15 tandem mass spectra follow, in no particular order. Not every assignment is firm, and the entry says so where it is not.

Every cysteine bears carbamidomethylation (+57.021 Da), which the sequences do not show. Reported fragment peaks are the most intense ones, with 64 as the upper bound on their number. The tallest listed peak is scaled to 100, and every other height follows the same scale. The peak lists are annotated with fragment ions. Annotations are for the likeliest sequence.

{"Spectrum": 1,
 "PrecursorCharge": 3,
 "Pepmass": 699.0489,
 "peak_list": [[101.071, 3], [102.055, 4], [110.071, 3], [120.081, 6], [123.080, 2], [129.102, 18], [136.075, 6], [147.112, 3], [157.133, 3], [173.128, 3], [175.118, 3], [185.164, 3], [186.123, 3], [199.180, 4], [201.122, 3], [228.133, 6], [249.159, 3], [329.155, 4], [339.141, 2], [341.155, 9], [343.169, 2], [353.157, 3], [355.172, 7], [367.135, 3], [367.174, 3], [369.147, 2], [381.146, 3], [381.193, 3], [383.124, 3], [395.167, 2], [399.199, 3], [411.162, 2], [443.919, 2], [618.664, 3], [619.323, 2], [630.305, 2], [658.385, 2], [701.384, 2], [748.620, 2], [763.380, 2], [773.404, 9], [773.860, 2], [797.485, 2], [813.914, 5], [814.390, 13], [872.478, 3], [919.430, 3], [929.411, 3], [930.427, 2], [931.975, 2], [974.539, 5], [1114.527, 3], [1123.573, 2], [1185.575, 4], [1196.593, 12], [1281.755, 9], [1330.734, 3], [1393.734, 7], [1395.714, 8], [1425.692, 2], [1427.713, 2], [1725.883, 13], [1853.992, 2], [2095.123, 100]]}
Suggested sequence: unknown

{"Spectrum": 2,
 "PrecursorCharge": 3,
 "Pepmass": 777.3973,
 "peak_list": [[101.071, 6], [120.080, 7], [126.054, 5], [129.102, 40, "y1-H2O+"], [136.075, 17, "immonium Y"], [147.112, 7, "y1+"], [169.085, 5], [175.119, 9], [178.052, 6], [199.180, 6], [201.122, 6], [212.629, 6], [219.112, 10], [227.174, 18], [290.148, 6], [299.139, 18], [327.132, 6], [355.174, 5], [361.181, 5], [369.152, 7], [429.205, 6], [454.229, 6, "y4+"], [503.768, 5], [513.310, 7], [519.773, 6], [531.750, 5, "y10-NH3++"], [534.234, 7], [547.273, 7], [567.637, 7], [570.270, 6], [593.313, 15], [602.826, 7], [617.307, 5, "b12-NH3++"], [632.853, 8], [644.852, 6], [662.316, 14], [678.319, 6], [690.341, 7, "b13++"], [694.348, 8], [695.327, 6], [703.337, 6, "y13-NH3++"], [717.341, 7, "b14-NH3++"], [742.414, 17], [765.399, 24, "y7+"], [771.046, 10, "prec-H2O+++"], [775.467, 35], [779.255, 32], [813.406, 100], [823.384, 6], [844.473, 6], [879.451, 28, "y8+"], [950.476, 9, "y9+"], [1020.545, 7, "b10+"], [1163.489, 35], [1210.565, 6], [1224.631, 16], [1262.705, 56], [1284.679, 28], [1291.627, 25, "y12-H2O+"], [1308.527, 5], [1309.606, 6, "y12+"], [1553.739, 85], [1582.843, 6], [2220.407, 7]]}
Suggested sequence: VNKAHSVNGITEEANPTIYSGK with an M+1 precursor, probability 90%
Theoretical neutral mass: 2328.1710 Da; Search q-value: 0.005

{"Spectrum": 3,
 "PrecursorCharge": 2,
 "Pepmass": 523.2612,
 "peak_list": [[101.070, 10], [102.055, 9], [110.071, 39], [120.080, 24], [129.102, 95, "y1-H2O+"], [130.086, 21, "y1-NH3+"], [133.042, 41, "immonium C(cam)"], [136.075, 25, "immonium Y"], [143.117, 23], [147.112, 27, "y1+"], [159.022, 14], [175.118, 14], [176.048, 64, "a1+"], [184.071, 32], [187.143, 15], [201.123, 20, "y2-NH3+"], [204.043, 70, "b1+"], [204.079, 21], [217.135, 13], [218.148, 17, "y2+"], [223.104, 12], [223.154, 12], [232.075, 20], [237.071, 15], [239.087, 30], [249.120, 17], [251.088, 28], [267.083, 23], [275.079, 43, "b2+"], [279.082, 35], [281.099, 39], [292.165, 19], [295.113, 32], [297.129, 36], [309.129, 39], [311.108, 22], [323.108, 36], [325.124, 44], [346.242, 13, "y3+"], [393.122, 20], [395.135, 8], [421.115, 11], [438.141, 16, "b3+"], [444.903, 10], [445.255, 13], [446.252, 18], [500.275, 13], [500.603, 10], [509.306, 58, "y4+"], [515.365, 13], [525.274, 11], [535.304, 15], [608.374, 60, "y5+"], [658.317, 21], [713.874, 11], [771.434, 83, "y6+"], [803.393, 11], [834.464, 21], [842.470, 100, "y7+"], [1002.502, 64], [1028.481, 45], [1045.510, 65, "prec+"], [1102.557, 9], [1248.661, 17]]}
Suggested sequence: [Carbamyl]-CAYVYKAK, probability 90%
Theoretical neutral mass: 1044.5063 Da; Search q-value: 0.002

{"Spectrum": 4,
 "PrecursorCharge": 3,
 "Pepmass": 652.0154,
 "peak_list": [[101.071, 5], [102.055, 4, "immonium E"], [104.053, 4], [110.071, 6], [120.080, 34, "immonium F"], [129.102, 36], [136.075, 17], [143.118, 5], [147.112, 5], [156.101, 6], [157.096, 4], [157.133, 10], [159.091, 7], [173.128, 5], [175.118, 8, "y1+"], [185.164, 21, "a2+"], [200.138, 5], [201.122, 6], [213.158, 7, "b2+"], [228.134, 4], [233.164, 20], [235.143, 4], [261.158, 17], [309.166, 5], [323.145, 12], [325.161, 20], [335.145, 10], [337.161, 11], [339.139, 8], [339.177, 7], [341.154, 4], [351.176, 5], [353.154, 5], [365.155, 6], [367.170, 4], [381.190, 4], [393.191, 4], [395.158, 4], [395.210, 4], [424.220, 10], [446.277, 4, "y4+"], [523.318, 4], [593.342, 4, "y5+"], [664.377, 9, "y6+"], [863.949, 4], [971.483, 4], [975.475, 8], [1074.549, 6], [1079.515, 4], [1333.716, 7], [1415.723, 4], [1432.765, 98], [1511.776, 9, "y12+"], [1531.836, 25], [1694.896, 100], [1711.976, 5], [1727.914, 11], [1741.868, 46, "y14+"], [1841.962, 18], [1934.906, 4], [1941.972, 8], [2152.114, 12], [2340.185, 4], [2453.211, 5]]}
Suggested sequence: VITEEEK[Lactyl]NFKAFASLR, probability 20%; or VITEEEKNFK[Lactyl]AFASLR, probability 15%
Localization is not certain.

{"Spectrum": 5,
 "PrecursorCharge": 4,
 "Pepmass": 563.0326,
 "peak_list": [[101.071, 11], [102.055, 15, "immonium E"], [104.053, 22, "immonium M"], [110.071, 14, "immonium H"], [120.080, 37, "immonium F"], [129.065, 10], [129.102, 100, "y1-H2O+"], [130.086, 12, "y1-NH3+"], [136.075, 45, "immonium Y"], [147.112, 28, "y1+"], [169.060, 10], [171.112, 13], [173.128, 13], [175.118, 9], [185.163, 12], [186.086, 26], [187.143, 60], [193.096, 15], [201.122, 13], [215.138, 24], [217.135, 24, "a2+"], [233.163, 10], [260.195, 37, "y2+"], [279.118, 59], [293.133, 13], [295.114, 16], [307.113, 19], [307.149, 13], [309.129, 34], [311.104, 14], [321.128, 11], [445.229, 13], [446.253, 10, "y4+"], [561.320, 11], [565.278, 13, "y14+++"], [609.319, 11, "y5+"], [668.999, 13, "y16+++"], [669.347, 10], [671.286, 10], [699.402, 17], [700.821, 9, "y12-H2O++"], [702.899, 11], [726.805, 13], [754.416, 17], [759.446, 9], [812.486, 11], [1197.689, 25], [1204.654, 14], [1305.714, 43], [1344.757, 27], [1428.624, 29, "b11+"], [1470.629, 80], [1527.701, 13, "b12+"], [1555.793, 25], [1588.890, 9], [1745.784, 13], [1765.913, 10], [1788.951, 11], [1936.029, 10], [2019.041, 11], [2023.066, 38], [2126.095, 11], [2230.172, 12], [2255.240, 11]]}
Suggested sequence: MLK[Crotonyl]DKFNECGHVLYADIK, probability 25%; or MLKDK[Crotonyl]FNECGHVLYADIK, probability 15%
Localization is not certain.

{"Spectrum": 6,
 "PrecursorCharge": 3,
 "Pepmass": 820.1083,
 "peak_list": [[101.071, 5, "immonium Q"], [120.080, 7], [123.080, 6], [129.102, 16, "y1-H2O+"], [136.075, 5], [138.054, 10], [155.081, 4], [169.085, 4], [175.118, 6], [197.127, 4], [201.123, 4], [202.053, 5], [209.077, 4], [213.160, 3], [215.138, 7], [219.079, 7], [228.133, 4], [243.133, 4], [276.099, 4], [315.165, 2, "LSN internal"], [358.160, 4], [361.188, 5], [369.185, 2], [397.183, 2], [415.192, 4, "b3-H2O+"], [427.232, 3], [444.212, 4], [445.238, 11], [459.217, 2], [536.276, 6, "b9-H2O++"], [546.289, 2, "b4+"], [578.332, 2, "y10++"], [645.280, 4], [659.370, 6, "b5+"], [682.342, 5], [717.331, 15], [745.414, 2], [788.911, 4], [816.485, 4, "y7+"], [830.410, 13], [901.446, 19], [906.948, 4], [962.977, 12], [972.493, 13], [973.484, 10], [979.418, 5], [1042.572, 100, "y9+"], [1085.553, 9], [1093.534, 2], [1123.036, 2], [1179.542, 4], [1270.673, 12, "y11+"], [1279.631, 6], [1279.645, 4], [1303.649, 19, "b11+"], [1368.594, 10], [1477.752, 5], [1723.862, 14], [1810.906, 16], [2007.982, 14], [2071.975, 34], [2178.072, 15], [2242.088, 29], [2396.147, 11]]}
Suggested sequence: MK[Lactyl]TILSNQTVDIPENVEITLK, probability 25%

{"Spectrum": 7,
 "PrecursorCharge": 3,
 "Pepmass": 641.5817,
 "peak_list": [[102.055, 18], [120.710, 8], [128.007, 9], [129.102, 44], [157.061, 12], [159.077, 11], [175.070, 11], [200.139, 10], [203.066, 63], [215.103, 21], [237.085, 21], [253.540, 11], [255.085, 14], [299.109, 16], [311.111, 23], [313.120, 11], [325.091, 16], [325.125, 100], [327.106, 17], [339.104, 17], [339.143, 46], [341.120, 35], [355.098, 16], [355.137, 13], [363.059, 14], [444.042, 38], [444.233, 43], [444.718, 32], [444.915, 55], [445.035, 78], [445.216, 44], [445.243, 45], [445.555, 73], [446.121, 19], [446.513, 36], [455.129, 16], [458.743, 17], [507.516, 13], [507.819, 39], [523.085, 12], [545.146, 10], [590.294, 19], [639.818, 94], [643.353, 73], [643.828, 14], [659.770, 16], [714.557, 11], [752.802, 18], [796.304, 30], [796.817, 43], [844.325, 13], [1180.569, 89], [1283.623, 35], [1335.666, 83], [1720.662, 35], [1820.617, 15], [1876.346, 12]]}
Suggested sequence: no confident match

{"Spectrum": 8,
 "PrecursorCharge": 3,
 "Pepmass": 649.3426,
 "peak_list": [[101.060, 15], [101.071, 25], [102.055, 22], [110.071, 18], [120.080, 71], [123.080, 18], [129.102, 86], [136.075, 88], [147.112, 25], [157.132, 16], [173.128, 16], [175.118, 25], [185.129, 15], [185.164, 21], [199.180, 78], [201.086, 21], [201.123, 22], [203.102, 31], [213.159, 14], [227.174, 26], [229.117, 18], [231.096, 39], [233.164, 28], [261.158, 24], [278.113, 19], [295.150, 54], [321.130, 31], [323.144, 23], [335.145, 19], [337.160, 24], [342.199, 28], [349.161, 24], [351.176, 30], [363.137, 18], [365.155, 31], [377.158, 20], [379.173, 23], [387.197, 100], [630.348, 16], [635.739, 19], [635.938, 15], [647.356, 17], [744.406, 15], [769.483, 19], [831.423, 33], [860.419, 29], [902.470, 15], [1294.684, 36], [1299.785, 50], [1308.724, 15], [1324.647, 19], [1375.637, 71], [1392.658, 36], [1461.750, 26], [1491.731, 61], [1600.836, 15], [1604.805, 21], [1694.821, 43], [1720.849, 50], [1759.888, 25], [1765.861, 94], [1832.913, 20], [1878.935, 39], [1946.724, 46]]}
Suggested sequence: no peptide assigned

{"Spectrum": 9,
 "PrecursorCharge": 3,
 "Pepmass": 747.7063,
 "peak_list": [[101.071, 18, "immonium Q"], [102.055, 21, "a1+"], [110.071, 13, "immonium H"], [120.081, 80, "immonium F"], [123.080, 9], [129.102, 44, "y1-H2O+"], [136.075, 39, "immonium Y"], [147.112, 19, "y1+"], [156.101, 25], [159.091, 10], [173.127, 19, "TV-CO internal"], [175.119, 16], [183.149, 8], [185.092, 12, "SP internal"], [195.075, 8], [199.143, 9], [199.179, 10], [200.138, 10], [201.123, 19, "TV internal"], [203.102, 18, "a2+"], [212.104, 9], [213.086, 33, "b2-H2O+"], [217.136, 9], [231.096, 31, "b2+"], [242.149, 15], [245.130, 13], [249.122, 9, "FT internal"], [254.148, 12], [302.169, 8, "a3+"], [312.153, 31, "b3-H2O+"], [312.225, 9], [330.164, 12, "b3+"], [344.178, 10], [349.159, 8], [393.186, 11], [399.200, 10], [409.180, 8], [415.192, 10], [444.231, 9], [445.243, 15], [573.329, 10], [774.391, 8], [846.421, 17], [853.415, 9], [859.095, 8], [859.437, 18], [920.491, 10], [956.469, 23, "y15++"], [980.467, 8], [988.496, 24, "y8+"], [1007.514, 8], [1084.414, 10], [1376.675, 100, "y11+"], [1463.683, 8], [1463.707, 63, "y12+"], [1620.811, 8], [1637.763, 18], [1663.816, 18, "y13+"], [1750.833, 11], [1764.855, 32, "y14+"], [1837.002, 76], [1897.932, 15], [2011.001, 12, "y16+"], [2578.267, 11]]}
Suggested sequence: ETVFTK[Lactyl]SPYQEFTDHLVK, probability 40%

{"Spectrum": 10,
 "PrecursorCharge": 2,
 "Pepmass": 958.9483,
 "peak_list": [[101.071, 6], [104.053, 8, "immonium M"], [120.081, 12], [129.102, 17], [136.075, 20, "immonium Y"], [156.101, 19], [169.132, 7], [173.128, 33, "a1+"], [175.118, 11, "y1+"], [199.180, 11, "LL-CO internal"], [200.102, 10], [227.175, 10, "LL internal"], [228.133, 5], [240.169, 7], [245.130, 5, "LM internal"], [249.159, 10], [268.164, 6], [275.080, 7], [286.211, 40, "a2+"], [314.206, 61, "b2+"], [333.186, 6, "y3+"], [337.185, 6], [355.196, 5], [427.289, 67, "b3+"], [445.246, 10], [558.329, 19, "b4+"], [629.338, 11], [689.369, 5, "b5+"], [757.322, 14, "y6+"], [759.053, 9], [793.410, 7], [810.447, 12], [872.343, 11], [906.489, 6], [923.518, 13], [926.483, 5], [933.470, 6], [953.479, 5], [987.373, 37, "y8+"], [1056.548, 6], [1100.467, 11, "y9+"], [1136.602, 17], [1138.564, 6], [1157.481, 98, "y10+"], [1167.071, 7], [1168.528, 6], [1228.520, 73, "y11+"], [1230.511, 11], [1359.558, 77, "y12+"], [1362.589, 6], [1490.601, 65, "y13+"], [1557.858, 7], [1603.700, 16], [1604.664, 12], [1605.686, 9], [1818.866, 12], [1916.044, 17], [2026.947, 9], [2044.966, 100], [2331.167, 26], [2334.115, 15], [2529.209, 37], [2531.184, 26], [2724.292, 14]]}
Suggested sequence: K[Lactyl]LLMMAGIDDCYTSAR, probability 75%

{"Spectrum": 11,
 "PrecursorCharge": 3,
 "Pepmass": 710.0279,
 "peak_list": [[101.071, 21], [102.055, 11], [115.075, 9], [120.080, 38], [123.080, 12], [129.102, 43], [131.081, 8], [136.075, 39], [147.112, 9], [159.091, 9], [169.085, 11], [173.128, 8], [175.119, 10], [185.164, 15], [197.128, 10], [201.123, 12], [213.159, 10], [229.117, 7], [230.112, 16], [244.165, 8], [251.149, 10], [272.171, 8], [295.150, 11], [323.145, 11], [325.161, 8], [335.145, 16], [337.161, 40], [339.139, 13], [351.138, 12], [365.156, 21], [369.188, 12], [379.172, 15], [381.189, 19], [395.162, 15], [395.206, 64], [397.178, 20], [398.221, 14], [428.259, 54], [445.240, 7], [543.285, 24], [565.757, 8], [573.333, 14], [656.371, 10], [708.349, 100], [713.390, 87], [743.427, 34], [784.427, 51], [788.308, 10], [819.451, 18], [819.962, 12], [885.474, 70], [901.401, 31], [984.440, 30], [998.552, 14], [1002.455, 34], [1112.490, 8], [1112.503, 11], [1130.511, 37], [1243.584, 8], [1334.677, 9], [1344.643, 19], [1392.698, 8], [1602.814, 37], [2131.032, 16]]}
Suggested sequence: none found

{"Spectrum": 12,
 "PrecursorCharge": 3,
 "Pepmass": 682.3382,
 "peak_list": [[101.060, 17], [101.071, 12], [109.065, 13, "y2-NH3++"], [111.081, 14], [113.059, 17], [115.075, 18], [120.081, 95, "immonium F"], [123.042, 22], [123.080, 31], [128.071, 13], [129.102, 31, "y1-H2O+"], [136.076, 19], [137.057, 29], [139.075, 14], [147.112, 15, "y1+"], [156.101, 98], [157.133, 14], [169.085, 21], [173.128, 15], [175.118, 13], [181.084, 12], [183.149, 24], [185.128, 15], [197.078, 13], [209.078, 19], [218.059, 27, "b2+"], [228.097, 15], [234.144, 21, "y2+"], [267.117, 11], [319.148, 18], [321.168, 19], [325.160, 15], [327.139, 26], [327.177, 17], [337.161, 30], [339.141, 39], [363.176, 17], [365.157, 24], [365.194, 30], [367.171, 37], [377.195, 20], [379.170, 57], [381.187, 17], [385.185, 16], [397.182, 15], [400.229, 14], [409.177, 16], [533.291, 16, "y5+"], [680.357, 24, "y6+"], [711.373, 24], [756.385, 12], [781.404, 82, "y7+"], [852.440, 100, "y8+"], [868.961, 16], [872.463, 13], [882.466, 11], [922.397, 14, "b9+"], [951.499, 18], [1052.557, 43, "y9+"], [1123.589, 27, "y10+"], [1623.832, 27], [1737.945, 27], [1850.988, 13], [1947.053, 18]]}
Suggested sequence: GCTATLGNFAK[Lactyl]ATFDAISK, probability 75%

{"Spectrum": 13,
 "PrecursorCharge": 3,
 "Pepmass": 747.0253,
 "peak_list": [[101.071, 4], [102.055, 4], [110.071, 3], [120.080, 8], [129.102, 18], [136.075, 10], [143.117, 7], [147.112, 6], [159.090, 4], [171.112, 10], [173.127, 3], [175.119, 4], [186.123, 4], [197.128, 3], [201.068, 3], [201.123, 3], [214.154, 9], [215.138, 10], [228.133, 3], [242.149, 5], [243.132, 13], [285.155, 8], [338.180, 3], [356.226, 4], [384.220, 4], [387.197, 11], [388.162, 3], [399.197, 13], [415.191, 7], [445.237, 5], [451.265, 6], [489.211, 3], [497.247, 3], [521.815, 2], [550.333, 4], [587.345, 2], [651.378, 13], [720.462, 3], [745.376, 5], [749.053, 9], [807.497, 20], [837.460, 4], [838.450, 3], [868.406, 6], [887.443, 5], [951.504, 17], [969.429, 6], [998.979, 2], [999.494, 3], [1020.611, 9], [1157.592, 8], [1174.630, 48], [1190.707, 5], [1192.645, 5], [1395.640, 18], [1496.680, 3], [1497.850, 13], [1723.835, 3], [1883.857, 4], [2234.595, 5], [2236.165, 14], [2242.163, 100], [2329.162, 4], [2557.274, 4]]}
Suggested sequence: unassigned

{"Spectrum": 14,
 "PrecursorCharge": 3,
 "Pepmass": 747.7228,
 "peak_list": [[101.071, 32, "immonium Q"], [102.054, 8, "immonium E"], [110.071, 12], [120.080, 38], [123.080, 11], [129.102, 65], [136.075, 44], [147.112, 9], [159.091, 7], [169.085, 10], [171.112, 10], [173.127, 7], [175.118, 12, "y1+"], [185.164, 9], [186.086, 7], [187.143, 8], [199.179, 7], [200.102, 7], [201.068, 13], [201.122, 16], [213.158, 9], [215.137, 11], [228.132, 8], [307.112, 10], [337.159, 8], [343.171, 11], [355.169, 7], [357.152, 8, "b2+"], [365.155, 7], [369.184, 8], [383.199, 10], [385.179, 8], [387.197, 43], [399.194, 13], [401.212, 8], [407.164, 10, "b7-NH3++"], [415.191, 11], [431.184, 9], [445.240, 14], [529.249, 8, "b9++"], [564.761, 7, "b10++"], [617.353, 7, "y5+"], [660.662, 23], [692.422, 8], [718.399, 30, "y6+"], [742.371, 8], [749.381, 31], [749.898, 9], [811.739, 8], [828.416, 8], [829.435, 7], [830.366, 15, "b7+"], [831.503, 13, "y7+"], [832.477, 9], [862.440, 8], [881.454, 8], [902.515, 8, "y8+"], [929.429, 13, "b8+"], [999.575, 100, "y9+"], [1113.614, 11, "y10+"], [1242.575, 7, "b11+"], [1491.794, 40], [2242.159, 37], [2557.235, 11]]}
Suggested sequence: CK[Crotonyl]DISSAVQANPALTELSLR, probability 75%

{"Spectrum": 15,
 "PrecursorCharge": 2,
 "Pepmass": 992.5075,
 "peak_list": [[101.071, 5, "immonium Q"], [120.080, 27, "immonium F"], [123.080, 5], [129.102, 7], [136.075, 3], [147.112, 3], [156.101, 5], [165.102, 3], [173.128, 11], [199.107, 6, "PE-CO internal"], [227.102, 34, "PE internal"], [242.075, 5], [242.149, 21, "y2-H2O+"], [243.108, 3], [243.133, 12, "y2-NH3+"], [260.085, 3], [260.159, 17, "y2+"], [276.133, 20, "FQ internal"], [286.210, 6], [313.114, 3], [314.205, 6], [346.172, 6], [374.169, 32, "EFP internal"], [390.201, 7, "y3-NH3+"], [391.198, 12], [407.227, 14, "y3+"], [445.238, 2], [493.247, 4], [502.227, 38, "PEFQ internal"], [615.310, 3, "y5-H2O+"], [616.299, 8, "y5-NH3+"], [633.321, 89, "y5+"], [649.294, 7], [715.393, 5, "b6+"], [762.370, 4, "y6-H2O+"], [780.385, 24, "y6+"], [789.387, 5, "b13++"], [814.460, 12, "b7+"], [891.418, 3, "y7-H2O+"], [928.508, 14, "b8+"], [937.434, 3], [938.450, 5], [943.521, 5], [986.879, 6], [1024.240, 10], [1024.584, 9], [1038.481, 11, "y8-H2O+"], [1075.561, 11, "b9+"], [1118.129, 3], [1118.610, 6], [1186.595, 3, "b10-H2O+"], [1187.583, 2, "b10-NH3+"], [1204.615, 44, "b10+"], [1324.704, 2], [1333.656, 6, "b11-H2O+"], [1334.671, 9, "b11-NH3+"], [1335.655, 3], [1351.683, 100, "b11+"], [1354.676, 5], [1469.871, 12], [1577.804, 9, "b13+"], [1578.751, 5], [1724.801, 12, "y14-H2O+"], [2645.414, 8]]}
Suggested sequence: KLTGK[Lactyl]DVNFEFPEFQL, probability 75%

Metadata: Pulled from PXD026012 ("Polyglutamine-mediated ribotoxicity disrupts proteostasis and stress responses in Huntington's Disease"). Species in the dataset: Homo sapiens and Mus musculus. Proteins were cut into peptides with trypsin. The software merged each recognised isotope cluster into one peak at charge 1.